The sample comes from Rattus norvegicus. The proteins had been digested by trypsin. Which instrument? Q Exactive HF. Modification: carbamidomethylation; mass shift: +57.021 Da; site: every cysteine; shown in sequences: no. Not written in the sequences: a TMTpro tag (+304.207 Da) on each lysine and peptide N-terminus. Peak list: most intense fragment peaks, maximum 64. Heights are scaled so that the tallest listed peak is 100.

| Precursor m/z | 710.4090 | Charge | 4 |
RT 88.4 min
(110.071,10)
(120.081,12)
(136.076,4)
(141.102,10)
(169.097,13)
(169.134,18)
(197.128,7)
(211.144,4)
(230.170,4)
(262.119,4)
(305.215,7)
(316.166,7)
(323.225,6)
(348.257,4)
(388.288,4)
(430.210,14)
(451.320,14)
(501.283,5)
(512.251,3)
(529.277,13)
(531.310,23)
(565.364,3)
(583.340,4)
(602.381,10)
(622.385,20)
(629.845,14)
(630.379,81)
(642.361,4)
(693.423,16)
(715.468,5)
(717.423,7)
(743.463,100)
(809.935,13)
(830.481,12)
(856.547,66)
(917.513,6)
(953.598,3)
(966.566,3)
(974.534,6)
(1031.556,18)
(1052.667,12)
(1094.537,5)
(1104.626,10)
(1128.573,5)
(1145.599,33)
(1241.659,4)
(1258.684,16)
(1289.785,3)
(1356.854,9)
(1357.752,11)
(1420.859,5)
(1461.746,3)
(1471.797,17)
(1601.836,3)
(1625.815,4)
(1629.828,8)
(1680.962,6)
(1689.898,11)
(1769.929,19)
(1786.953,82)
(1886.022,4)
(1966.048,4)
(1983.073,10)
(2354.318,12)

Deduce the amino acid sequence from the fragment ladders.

In neutral form, the 4+ precursor at m/z 710.4090 has a mass of 2837.607 Da.

y series, reading in from the C-terminus, initial value water plus a proton (19.018):
y1 451.320: +432.302 = K(+304.21)
y2 565.364: +114.044 = N
y3 622.385: +57.021 = G
y4 693.423: +71.038 = A
y5 830.481: +137.058 = H
y6 917.513: +87.032 = S
y7 974.534: +57.021 = G
y8 1031.556: +57.022 = G
y9 1145.599: +114.043 = N
y10 1258.684: +113.085 = L/I
y11 1357.752: +99.068 = V
y12 1471.797: +114.045 = N
y14 1689.898: +218.101 = a gap (could be A + F, in either order)
y15 1786.953: +97.055 = P
y16 1886.022: +99.069 = V
y17 1983.073: +97.051 = P
MH+ minus the last y ion: 855.54 = an unread stretch

b series, read from the N-terminus, beginning at a proton (1.007):
b2 531.310: +530.303 = a gap (could be E + P, after taking off the terminal +304.21, in either order)
b3 630.379: +99.069 = V
b4 743.463: +113.084 = L/I
b5 856.547: +113.084 = L/I
b6 953.598: +97.051 = P
b7 1052.667: +99.069 = V

These singly charged ions give only part of the sequence: <530.303>VLLPVP<218.101>NVLNGGSHAGNK. I and L are not distinguished.

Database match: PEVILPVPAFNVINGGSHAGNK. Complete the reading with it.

Gap 530.303 -> (+304.21)-PE (530.303)
Gap 218.101 -> AF (218.106)
The whole peptide comes to 2837.605 Da, against 2837.607 measured.

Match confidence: near certain, 99%
Explained peaks:
110.071	H immonium
120.081	F immonium
141.102	internal-PA-CO
169.097	internal-PA
169.134	internal-PV-CO
197.128	internal-PV
211.144	internal-LP
262.119	internal-FN
305.215	tag ion
316.166	internal-PAF
430.210	internal-PAFN
451.320	y_1
529.277	internal-PAFNV
531.310	b_2
565.364	y_2
602.381	a_3
622.385	y_3
629.845	y_10²⁺
630.379	b_3
642.361	internal-PAFNVI
693.423	y_4
715.468	a_4
743.463	b_4
809.935	y_13²⁺
830.481	y_5
856.547	b_5
917.513	y_6
953.598	b_6
974.534	y_7
1031.556	y_8
1052.667	b_7
1128.573	y_9-NH3
1145.599	y_9
1241.659	y_10-NH3
1258.684	y_10
1357.752	y_11
1471.797	y_12
1601.836	y_13-NH3
1689.898	y_14
1769.929	y_15-NH3
1786.953	y_15
1886.022	y_16
1966.048	y_17-NH3
1983.073	y_17